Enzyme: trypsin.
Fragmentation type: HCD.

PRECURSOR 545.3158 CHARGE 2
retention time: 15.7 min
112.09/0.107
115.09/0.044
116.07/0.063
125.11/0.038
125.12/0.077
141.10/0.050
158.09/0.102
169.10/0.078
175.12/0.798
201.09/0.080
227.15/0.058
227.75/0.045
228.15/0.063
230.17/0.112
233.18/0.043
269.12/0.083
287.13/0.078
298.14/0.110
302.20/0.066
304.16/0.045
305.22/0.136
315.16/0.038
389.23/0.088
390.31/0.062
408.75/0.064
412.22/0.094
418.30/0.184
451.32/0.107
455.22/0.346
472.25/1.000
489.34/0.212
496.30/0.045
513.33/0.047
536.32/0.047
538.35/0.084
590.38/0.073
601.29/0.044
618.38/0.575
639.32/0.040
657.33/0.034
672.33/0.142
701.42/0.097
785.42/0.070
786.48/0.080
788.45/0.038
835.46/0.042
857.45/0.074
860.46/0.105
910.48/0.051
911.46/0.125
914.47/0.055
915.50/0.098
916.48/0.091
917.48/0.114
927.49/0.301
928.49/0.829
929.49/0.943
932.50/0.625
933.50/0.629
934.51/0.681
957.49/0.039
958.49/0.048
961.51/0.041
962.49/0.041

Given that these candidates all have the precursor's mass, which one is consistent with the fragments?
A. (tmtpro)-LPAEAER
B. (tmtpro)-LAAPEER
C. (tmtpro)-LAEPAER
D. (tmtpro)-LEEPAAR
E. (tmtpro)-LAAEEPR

The peptide is (tmtpro)-LAEPAER (C).

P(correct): 98%
Fragment annotation: {"175.12": "y1", "304.16": "y2", "472.25": "y4", "601.29": "y5", "672.33": "y6", "418.30": "b1", "489.34": "b2", "618.38": "b3", "786.48": "b5", "915.50": "b6", "158.09": "y1-NH3", "287.13": "y2-NH3", "455.22": "y4-NH3", "390.31": "a1", "590.38": "a3", "536.32": "precursor-H2O++", "298.14": "int(AEP)", "112.09": "immonium R-NH3", "305.22": "cleaved tag"}